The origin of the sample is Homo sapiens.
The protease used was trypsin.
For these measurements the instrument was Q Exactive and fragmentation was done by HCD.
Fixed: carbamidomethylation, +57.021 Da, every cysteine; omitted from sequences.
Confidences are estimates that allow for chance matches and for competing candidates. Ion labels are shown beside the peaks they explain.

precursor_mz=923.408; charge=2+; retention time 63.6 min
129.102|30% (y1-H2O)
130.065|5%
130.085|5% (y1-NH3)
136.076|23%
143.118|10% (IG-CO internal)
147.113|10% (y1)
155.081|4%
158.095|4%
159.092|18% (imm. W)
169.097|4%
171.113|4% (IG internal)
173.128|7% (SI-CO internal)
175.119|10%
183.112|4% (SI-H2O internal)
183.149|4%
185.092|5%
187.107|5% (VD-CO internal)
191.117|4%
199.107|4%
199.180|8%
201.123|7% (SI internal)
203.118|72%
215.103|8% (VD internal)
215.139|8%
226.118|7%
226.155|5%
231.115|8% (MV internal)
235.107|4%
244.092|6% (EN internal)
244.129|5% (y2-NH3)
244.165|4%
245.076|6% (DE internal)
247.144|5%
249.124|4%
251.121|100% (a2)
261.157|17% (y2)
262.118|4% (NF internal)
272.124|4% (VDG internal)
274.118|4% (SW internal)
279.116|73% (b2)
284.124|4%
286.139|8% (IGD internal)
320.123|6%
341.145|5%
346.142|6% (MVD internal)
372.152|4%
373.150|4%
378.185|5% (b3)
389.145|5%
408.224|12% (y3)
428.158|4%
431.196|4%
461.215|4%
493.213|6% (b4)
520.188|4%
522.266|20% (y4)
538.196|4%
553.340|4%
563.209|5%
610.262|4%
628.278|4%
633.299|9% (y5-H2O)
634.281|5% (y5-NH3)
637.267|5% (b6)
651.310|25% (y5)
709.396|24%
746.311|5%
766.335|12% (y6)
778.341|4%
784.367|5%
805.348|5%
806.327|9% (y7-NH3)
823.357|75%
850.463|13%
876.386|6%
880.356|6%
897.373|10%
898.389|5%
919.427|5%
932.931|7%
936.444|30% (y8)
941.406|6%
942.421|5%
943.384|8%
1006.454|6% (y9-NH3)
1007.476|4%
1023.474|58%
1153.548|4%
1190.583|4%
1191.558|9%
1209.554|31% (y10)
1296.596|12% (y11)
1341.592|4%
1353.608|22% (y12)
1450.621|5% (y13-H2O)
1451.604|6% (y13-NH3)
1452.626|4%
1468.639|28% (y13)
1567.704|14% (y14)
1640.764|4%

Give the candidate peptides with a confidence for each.
FMVDGSWSIGDENFNK (firm, 99%)

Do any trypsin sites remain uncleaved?
None were missed.